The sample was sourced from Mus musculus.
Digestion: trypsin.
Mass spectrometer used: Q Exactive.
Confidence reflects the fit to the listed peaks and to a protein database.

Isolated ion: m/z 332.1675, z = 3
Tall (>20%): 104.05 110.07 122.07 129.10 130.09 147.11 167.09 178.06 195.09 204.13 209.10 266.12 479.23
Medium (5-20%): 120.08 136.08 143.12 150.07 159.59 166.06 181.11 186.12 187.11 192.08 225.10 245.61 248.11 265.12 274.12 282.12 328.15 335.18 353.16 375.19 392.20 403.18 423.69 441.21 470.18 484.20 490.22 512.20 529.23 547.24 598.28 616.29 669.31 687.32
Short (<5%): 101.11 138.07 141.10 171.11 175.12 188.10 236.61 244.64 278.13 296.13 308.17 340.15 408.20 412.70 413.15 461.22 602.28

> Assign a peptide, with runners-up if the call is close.
#1 IGHAHSGMGK: 99%

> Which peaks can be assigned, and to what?
147.11 [y1]; 204.13 [y2]; 335.18 [y3]; 392.20 [y4]; 479.23 [y5]; 616.29 [y6]; 687.32 [y7]; 412.70 [y8²⁺]; 441.21 [y9²⁺]; 171.11 [b2]; 308.17 [b3]; 129.10 [y1-H2O]; 130.09 [y1-NH3]; 186.12 [y2-H2O]; 187.11 [y2-NH3]; 461.22 [y5-H2O]; 598.28 [y6-H2O]; 669.31 [y7-H2O]; 143.12 [a2]; 266.12 [int GHA]; 278.13 [int AHS-H2O]; 282.12 [int HSG]; 296.13 [int AHS]; 353.16 [int AHSG]; 403.18 [int GHAH]; 101.11 [Imm-K]; 104.05 [Imm-M]; 110.07 [Imm-H]

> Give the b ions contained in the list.
b2 and b3.